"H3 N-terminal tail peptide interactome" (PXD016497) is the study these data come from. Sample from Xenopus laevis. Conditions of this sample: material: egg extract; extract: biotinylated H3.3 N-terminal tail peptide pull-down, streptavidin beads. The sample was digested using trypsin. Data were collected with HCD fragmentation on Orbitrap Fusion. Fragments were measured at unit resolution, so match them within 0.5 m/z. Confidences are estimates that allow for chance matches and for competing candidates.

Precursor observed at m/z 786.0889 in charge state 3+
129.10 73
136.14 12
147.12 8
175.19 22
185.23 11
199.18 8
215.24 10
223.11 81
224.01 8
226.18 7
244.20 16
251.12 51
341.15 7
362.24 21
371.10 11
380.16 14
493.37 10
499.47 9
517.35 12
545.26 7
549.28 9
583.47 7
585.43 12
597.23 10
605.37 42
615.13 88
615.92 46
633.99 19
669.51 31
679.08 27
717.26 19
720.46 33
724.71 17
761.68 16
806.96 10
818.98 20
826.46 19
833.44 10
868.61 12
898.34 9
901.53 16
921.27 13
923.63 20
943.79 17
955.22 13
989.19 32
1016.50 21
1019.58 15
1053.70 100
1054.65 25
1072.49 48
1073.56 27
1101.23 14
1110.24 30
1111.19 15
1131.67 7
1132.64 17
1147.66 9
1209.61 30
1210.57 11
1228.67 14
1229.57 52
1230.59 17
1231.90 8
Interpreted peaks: 175.19 = y1 +R, 717.26 = y5, 901.53 = y7 +AL, 1072.49 = y9 +GN, 1209.61 = y10 +H, 605.37 = y10 2+, 669.51 = y11 2+ +K, 818.98 = y14 2+ +LAD, 868.61 = y15 2+ +V, 989.19 = y17 2+ +IQ, 1053.70 = y18 2+ +E, 1110.24 = y19 2+ +I, 251.12 = b2 +HI, 380.16 = b3 +E, 493.37 = b4 +I, 720.46 = b6 +QV, 833.44 = b7 +L, 1019.58 = b9 +AD, 1147.66 = b10 +K, 923.63 = y16-H2O 2+, 1101.23 = y19-H2O 2+, 362.24 = b3-H2O, 633.99 = b11-H2O 2+, 223.11 = a2, 1073.56 = y9 isotope, 1210.57 = y10 isotope
What it could be:
1. HIEIQVLADKHGNALWLNER (99%)
Molecular formula: C105H166N32O30; Calculated mass: 2355.2448 Da; Precursor mass error: +0.0 ppm; Intensity explained: 52%; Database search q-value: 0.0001; Protein: Propionyl-CoA carboxylase alpha chain, mitochondrial (pcca.L, A0A1L8HH71); Location: 265-284; Species: Xenopus laevis; Neutral mass: 2355.245 Da; Order not fixed by the main ion series: A8-D9, G12-N13, A14-L15, W16-E19